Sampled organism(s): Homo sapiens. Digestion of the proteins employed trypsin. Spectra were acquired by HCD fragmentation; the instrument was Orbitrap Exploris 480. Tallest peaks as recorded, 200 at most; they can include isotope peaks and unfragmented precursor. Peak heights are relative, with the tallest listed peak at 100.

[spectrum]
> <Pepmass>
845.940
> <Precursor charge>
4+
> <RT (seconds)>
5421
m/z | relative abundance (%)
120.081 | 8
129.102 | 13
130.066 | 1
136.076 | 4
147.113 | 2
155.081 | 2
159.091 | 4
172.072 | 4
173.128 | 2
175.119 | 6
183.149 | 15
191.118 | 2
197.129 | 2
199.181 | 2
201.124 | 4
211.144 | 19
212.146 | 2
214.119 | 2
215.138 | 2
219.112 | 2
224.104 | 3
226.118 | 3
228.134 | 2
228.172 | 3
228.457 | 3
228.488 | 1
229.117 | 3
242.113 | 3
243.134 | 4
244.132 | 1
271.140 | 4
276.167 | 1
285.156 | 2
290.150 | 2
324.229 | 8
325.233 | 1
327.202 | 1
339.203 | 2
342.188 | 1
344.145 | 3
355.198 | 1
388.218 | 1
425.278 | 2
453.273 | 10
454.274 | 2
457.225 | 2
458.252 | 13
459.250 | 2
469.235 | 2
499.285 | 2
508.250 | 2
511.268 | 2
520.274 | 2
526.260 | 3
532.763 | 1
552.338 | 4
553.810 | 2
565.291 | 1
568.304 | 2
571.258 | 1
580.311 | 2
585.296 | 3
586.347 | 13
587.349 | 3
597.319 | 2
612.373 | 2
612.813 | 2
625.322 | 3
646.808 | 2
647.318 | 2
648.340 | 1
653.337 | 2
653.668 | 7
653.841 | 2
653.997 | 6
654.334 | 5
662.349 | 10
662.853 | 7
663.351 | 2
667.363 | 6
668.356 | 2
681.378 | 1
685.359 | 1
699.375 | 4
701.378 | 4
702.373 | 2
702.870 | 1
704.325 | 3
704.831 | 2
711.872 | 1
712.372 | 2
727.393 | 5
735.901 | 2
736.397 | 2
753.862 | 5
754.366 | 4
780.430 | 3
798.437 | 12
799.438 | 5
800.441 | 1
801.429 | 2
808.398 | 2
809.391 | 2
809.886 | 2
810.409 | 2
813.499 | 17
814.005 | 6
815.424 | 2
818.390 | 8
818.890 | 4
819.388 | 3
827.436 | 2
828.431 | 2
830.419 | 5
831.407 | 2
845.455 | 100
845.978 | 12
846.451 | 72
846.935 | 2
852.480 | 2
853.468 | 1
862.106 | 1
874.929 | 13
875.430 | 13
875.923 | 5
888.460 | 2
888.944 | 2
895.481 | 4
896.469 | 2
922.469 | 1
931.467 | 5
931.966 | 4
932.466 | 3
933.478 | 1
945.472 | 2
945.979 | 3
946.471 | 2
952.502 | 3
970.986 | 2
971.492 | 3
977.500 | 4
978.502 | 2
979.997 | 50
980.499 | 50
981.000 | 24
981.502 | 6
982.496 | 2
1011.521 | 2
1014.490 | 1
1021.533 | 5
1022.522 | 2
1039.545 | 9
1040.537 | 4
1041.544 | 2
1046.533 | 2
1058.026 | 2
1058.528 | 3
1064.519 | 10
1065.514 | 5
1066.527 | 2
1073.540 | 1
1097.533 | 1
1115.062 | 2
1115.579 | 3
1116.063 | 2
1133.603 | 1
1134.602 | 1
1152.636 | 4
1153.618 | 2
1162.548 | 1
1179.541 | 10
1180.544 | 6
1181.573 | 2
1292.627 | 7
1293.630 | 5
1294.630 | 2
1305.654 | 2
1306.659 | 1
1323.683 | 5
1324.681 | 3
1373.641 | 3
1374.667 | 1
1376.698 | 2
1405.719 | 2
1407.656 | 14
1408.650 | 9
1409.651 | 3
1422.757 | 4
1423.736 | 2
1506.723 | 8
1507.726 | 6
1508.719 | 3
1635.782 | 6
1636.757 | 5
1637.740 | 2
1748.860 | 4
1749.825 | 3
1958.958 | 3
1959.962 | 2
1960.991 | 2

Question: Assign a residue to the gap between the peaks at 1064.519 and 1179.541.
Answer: Observed 115.022, residue mass 115.027, matched to aspartate (D).

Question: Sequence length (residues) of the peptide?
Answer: 31 residues.

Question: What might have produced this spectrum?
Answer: VKGVDLDAPGSINGVPLLEVDLDSFEDKPWR (99%)

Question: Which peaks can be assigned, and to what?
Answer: 120.081 (imm(F)) | 155.081 (int. PG) | 159.091 (imm(W)) | 172.072 (int. NG) | 173.128 (int. SI-28) | 175.119 (y1) | 197.129 (int. VP) | 201.124 (int. SI) | 211.144 (b2-17) | 212.146 (b2-17 iso1) | 215.138 (int. LE-28) | 224.104 (int. PGS-18) | 226.118 (int. APG) | 228.134 (int. IN) | 228.172 (b2) | 229.117 (int. DL) | 242.113 (int. PGS) | 243.134 (int. LE) | 271.140 (int. NGV) | 285.156 (int. ING) | 324.229 (int. PLL) | 325.233 (int. PLL iso1) | 342.188 (y5-18^2) | 344.145 (int. DLD) | 355.198 (b7-18^2) | 453.273 (int. PLLE) | 454.274 (int. PLLE iso1) | 458.252 (y3) | 499.285 (b5) | 511.268 (b11-18^2) | 520.274 (b11^2) | 526.260 (int. PGSING) | 532.763 (y8^2) | 552.338 (int. PLLEV) | 568.304 (b12-17^2) | 586.347 (y4) | 587.349 (y4 iso1) | 612.373 (b6) | 625.322 (b13-17^2) | 646.808 (y10^2) | 653.337 (b14-18^2) | 653.668 (y16^3) | 653.841 (b14-17^2) | 653.997 (y16^3 iso1) | 654.334 (y16^3 iso2) | 662.349 (b14^2) | 662.853 (b14^2 iso1) | 663.351 (b14^2 iso2) | 667.363 (int. PLLEVD) | 701.378 (y5) | 704.325 (y11^2) | 704.831 (y11^2 iso1) | 711.872 (b15^2) | 712.372 (b15^2 iso1) | 727.393 (b7) | 753.862 (y12^2) | 754.366 (y12^2 iso1) | 780.430 (b8-18) | 798.437 (b8) | 799.438 (b8 iso1) | 800.441 (b8 iso2) | 809.391 (y13-18^2) | 809.886 (y13-18^2 iso1) | 810.409 (y21^3) | 818.390 (y13^2) | 818.890 (y13^2 iso1) | 819.388 (y13^2 iso2) | 830.419 (y6) | 874.929 (y14^2) | 875.430 (y14^2 iso1) | 895.481 (b9) | 922.469 (y15-18^2) | 931.467 (y15^2) | 931.966 (y15^2 iso1) | 932.466 (y15^2 iso2) | 952.502 (b10) | 970.986 (y16-18^2) | 971.492 (y16-17^2) | 977.500 (y7) | 978.502 (y7 iso1) | 979.997 (y16^2) | 980.499 (y16^2 iso1) | 981.000 (y16^2 iso2) | 981.502 (y16^2 iso3) | 1021.533 (b11-18) | 1022.522 (b11-17) | 1039.545 (b11) | 1058.026 (y18^2) | 1058.528 (y18^2 iso1) | 1064.519 (y8) | 1065.514 (y8 iso1) | 1066.527 (y8 iso2) | 1115.062 (y19^2) | 1134.602 (b12-18) | 1152.636 (b12) | 1179.541 (y9) | 1180.544 (y9 iso1) | 1292.627 (y10) | 1293.630 (y10 iso1) | 1294.630 (y10 iso2) | 1323.683 (b14) | 1324.681 (b14 iso1) | 1376.698 (y25-17^2) | 1405.719 (b15-17) | 1407.656 (y11) | 1408.650 (y11 iso1) | 1409.651 (y11 iso2) | 1422.757 (b15) | 1506.723 (y12) | 1507.726 (y12 iso1) | 1508.719 (y12 iso2) | 1635.782 (y13) | 1748.860 (y14) | 1958.958 (y16) | 1959.962 (y16 iso1)

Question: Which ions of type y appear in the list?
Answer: y1, y3, y4, y5, y6, y7, y8, y9, y10, y11, y12, y13, y14, y15, y16, y18, y19 and y21.

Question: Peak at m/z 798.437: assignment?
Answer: m/z 798.437 is identified as b8, representing the first 8 residues (VKGVDLDA), charge 1+.